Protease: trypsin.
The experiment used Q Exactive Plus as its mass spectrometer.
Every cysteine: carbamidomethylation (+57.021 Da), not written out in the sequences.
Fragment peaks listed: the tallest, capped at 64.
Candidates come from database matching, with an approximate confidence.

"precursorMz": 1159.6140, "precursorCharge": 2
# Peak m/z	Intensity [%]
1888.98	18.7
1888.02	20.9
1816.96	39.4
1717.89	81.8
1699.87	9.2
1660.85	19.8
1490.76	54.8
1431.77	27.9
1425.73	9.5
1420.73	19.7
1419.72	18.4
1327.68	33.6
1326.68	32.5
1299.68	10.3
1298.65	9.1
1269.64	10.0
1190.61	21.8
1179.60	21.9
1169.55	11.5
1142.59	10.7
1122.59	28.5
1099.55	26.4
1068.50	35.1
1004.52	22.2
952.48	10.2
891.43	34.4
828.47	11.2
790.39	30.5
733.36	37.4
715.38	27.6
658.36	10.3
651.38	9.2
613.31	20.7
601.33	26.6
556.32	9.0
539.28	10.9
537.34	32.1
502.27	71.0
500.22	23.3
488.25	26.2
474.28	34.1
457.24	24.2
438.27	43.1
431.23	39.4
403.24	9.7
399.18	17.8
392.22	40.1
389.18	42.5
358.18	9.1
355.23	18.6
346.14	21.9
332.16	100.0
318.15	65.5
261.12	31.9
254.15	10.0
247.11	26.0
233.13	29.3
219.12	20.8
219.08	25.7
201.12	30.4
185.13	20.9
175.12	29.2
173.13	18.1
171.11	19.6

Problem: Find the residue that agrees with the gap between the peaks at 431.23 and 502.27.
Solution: Observed 71.04, residue mass 71.04, matched to alanine (A).

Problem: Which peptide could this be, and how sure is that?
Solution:
#1 LAM[+15.9949]VAVGGIATQSVITGHGFPYI (confidence 99%)

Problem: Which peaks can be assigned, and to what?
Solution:
332.16,b3
1717.89,y17
502.27,b5
318.15,int AM[+15.9949]V
1490.76,y14
438.27,b5-CH4SO
389.18,int AM[+15.9949]VA
392.22,y3
431.23,b4
1816.96,y18
733.36,y6
891.43,y8
474.28,a5
537.34,b6-CH4SO
261.12,int PY
790.39,y7
233.13,int PY-CO
715.38,b8
601.33,b6
247.11,int M[+15.9949]V
219.08,int AM[+15.9949]
1004.52,y9
1190.61,y11
185.13,b2
219.12,int M[+15.9949]V-CO
1660.85,y16
1420.73,y13+i
171.11,int VA
1419.72,y13
399.18,int GHGF
828.47,b9
539.28,y4
658.36,b7
651.38,b8-CH4SO
1699.87,y17-H2O

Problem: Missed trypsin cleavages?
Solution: None present.

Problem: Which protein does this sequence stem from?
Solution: Protein fucoxanthin chlorophyll a/c protein (Lhcr14, B7G503), residues 176 to 198.